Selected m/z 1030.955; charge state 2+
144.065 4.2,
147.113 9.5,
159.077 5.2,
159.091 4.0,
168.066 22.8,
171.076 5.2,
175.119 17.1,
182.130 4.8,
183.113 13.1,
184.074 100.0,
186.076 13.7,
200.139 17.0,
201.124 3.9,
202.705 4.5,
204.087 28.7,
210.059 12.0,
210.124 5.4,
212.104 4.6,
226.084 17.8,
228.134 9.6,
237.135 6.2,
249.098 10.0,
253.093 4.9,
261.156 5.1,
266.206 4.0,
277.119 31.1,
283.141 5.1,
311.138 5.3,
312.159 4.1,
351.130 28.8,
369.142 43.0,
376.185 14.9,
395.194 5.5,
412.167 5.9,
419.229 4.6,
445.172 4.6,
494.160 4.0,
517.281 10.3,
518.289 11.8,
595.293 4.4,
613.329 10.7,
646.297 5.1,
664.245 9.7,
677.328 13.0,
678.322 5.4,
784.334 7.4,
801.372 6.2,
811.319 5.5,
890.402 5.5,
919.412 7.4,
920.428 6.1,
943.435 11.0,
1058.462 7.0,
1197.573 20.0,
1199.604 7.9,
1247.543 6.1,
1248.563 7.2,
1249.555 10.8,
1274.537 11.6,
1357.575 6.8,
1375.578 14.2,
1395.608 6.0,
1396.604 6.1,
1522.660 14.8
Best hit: FEVYFTTDDAAHETC(cam)VR
Conf.: very high, 99%
Modified residues: carbamidomethylation on C15
Molecular formula: C90H129N23O31S
Theoretical neutral mass: 2059.8946 Da
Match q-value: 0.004
Taxon: Caenorhabditis elegans
Stretches of unproven order: F1-E2, T7-D8, H12-V16
Labelled peaks: {"b2": 277.119, "y1": 175.119, "b3": 376.185, "y13": 1522.660, "y12": 1375.578, "y11": 1274.537, "y8": 943.435, "y6-NH3": 784.334, "y9": 1058.462, "y12-H2O": 1357.575, "y6": 801.372, "y5-H2O": 646.297}

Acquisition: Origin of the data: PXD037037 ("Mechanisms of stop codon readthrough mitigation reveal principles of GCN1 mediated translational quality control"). The study covers Caenorhabditis elegans and Homo sapiens. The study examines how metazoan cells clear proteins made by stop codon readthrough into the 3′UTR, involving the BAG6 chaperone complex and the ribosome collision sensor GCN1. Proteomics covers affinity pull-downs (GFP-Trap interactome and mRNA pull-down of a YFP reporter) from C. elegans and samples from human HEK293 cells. The proteins were cleaved with trypsin. Which instrument and fragmentation? Q Exactive HF and HCD.